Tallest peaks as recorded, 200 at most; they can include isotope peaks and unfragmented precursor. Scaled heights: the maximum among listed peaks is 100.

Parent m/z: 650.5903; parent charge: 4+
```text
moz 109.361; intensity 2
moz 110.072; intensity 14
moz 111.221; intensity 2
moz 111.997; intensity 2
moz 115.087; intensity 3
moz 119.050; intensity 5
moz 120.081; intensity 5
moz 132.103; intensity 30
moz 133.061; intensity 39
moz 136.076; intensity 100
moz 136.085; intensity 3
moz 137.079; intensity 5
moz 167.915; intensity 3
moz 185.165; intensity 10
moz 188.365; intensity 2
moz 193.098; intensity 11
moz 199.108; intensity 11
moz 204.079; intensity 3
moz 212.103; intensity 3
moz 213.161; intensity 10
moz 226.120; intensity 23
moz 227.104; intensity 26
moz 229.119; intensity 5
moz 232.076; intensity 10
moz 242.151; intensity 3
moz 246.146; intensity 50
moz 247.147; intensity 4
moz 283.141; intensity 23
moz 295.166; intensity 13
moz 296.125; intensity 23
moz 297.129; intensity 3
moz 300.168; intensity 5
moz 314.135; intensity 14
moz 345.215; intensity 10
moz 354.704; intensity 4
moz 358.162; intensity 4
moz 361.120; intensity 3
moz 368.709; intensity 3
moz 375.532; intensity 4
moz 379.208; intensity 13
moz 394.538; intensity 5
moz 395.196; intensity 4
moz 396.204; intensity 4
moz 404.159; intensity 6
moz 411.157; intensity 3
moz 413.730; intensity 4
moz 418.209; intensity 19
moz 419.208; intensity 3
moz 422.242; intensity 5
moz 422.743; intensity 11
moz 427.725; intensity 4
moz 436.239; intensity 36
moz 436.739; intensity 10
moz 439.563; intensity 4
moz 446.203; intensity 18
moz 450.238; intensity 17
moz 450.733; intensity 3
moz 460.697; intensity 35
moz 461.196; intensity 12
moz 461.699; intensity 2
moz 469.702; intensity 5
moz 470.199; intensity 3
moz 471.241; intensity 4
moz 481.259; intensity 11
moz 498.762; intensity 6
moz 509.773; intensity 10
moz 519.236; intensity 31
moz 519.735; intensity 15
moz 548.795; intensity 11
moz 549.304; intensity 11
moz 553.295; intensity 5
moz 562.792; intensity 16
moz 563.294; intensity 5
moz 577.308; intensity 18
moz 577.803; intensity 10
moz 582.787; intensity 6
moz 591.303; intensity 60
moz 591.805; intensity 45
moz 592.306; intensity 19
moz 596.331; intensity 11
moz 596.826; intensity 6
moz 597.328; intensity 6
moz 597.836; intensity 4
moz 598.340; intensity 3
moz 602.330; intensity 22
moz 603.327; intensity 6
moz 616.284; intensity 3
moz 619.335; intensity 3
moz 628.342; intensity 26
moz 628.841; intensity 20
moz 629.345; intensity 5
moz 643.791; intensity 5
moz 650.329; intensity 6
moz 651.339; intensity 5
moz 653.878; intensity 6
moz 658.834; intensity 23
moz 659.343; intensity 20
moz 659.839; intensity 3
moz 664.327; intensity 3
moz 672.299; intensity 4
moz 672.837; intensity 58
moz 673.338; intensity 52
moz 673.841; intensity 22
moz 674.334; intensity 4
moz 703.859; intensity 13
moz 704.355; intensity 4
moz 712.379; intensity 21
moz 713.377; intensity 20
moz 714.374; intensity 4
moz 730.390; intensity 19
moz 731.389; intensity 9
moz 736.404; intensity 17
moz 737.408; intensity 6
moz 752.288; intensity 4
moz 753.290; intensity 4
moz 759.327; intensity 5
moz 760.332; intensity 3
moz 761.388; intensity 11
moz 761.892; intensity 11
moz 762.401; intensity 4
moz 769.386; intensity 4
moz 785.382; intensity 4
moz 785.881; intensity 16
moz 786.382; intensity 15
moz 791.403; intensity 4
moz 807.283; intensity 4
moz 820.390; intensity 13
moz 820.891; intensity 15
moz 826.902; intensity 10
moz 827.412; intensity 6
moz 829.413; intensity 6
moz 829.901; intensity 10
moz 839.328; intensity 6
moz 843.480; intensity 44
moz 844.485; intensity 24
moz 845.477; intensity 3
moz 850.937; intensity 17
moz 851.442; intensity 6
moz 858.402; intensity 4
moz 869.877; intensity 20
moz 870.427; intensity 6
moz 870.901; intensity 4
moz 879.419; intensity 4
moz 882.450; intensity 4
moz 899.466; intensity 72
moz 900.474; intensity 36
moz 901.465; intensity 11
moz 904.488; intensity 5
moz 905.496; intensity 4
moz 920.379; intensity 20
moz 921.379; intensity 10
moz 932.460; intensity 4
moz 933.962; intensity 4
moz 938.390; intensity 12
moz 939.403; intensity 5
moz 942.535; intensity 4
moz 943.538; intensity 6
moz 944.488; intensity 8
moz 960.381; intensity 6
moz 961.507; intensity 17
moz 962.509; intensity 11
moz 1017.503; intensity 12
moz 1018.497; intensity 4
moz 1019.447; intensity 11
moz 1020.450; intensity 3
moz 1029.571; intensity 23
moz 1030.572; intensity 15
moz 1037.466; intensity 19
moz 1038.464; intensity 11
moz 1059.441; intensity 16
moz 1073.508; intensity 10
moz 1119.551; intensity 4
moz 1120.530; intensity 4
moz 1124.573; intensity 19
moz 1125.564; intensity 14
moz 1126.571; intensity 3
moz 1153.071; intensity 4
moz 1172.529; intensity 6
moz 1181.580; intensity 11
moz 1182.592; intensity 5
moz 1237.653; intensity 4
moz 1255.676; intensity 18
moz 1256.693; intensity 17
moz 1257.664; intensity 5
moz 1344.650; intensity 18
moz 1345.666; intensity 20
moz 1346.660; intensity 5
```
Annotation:
immonium H	110.07
y1	132.10
immonium Y	136.08
immonium Y 13C	137.08
internal-VI-28	185.17
internal-PE-28	199.11
internal-VI	213.16
internal-PQ	226.12
internal-PE	227.10
internal-LD	229.12
internal-IQ	242.15
internal-PQG	283.14
y2	295.17
internal-PES-18	296.13
internal-PES-18 13C	297.13
internal-PES	314.14
internal-LDE	358.16
b6(2+)	368.71
b9(3+)	375.53
internal-IQH	379.21
b10(3+)	394.54
y7-17(2+)	413.73
y7(2+)	422.24
internal-YPQG	446.20
b7(2+)	450.24
b8(2+)	498.76
b9(2+)	562.79
b9(2+) 13C	563.29
b10-17(2+)	582.79
b10(2+)	591.30
b10(2+) 13C	591.81
b10(2+) 13C2	592.31
y5	602.33
y11-18(2+)	619.34
y11(2+)	628.34
y11(2+) 13C	628.84
y11(2+) 13C2	629.35
b11-17(2+)	664.33
internal-PQGYPE	672.30
b11(2+)	672.84
b11(2+) 13C	673.34
b11(2+) 13C2	673.84
y6	730.39
y6 13C	731.39
b6	736.40
b6 13C	737.41
b13(2+)	785.88
b13(2+) 13C	786.38
b14-18(2+)	820.39
b14-17(2+)	820.89
b14(2+)	829.41
y7	843.48
y7 13C	844.49
y15(2+)	850.94
y15(2+) 13C	851.44
b15-17(2+)	870.43
b7-17	882.45
b7	899.47
b7 13C	900.47
y16(2+)	932.46
y8	942.54
y9	1029.57
y9 13C	1030.57
b9	1124.57
b20(2+)	1153.07
b10	1181.58
b10 13C	1182.59
y11-18	1237.65
y11	1255.68
b11	1344.65
Top hit: HKLDELYPQGYPESVIQHLGYL
Estimated confidence: 99%
Could also be: none in contention
Modified residues: none; Elemental formula: C121H179N29O35; Calculated monoisotopic mass: 2598.3118 Da; Precursor error: +7.8 ppm; Intensity explained: 54%; Measured neutral mass: 2598.332 Da; Termini: one end was not made by the enzyme

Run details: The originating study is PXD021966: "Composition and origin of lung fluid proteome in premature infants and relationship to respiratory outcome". Species sampled: Homo sapiens. Conditions of this sample: material: tracheal aspirate; clinical group: intubated premature infant with lung injury. The proteins were cleaved with trypsin. The fragmentation method was HCD, and the measurements were made on Q Exactive.